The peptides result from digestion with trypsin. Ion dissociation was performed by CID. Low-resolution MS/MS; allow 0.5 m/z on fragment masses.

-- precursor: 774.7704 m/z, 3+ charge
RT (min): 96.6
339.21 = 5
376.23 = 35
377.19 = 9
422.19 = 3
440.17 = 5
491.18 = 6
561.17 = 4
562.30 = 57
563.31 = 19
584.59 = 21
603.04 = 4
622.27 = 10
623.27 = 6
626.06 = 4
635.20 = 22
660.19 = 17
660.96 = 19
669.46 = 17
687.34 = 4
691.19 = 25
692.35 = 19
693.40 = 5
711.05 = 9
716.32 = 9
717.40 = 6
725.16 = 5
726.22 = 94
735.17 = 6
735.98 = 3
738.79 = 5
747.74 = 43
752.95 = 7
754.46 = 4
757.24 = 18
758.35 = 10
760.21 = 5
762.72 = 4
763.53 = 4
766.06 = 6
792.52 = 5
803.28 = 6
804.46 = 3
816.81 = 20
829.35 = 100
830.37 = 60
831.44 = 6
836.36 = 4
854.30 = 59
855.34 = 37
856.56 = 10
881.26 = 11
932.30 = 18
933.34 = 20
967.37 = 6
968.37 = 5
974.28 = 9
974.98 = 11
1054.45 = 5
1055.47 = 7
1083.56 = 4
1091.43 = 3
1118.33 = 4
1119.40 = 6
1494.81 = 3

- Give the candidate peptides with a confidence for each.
  [+229.1629]-C[+57.0215]VNLIPQITSIYEWK[+229.1629]
P(correct): 0.99

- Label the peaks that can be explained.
  376.23 is y1+; 377.19 is y1+ isotope; 562.30 is y2+; 563.31 is y2+ isotope; 584.59 is b8++; 603.04 is b3+; 635.20 is y8++ or b9++; 669.46 is b10-H2O++; 691.19 is y3+; 716.32 is b4+; 726.22 is b11-H2O++; 747.74 is y10++; 816.81 is b12++; 829.35 is b5+; 830.37 is b5+ isotope; 836.36 is y4-H2O+; 854.30 is y4+; 855.34 is y4+ isotope; 881.26 is b13++; 967.37 is y5+; 974.28 is b14++